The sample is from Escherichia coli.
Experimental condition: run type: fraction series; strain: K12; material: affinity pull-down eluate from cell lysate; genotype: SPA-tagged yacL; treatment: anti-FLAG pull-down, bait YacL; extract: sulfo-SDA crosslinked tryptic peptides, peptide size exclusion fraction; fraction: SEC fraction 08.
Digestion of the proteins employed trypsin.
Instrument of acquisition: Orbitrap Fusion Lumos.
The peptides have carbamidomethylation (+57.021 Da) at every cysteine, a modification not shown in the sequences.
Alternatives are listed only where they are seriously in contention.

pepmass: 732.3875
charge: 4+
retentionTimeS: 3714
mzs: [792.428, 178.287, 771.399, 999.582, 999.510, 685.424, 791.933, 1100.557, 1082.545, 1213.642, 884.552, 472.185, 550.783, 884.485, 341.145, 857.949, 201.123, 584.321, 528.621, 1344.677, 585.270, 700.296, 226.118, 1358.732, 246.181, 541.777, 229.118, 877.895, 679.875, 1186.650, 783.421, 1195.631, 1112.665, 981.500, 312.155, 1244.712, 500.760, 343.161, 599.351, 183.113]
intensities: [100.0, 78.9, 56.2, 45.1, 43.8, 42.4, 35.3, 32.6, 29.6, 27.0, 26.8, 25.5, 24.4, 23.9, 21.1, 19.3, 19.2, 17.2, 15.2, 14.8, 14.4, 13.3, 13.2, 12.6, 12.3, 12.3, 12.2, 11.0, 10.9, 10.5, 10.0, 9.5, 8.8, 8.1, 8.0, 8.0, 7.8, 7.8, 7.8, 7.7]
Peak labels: internal-LS-H2O (183.113), internal-LS (201.123), internal-PQ (226.118), internal-DL (229.118), y2 (246.181), internal-PQD (341.145), internal-MPQD (472.185), b10-H2O++ (541.777), b10++ (550.783), internal-PQDMI (585.270), b5 (599.351), y7 (685.424), b7 (771.399), y15-NH3++ (783.421), y15++ (791.933), b8 (884.485), y9 (884.552), b9-H2O (981.500), b9 (999.510), b10-H2O (1082.545), b10 (1100.557), b11-H2O (1195.631), b11 (1213.642), b12 (1344.677)
Best hit: ERLSLGDLDTLMPQDMINAKPISAAVK - fairly confident, 90%
Modified residues: none
Chemical formula: C126H216N34O41S2
Error: -3.2 ppm
Explained intensity: 59%
Bond coverage: 10 of 26
Source protein: DNA-directed RNA polymerase subunit beta (rpoB, P0A8V4)
Protein positions: 477-503
Organism: Escherichia coli
Measured neutral mass: 2925.521 Da